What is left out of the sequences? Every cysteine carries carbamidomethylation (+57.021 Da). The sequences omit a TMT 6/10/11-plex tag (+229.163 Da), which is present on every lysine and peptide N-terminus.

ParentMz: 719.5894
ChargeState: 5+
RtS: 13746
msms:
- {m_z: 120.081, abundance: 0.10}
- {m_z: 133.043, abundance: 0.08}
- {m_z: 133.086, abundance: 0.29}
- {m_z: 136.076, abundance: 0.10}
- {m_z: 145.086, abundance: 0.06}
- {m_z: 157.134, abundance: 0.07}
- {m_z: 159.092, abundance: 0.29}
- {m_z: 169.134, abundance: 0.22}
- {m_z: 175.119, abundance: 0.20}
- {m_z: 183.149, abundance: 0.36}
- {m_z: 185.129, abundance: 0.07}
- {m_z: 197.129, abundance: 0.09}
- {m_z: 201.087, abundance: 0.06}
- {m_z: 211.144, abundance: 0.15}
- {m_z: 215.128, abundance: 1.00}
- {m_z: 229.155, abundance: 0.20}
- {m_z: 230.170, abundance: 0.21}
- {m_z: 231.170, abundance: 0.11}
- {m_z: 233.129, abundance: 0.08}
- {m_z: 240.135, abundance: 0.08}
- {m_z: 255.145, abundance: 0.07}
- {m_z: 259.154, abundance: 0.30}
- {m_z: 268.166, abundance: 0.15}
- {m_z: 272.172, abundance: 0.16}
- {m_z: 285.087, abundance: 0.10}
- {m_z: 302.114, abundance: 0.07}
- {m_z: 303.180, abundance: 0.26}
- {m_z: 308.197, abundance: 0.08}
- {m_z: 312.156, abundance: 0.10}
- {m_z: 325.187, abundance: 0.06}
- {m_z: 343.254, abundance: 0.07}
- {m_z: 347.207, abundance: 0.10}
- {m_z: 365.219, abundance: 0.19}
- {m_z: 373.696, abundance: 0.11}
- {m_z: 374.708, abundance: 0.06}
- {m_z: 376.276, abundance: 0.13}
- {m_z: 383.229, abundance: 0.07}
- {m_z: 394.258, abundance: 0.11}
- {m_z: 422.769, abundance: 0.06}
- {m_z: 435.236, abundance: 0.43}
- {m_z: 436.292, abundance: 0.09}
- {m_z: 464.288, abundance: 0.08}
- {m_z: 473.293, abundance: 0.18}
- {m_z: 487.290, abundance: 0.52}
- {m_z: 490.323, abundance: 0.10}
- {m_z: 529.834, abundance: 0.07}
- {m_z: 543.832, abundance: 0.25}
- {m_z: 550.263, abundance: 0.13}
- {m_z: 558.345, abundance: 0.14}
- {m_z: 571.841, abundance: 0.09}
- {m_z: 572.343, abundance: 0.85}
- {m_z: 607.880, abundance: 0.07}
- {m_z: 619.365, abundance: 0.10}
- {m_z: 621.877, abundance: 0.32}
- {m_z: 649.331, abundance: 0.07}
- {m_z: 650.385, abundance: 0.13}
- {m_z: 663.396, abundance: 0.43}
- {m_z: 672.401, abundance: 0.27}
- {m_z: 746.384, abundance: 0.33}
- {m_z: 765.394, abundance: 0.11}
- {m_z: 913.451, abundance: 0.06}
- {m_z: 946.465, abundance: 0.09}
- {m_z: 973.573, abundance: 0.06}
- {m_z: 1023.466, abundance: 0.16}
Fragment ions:
y1: 175.119
y2: 272.172
y3: 435.236
y4: 550.263
y5: 649.331
y6: 746.384
y6^2: 373.696
y8: 946.465
b3^2: 394.258
b4^2: 422.769
b5: 973.573
b5^2: 487.290
b6^2: 543.832
b7^2: 572.343
b8^2: 621.877
b9^2: 672.401
y2-NH3: 255.145
b9-H2O^2: 663.396
internal LA-CO: 157.134
internal PV-CO: 169.134
internal PL-CO: 183.149
internal LA: 185.129
internal PV: 197.129
internal AE: 201.087
internal PL: 211.144
internal PLG: 268.166
internal WD: 302.114
internal PPL: 308.197
internal PVD: 312.156
internal PPLG: 365.219
internal PPLGV: 464.288
imm. C(cam): 133.043
imm. Y: 136.076
imm. W: 159.092
tag ion: 230.170
Peptide matches:
  KAEGEIGVTPPLGVWDPLGCLAEPVDYPR (99%)
Calculated mass: 3592.9005 Da; Matched intensity: 61%; Bond coverage: 14 of 28; Neutral mass: 3592.911 Da; Specificity: one end was not made by the enzyme

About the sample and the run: The origin of the sample is Emiliania huxleyi. For digestion, trypsin was used. Spectra from Q Exactive HF, fragmentation method HCD.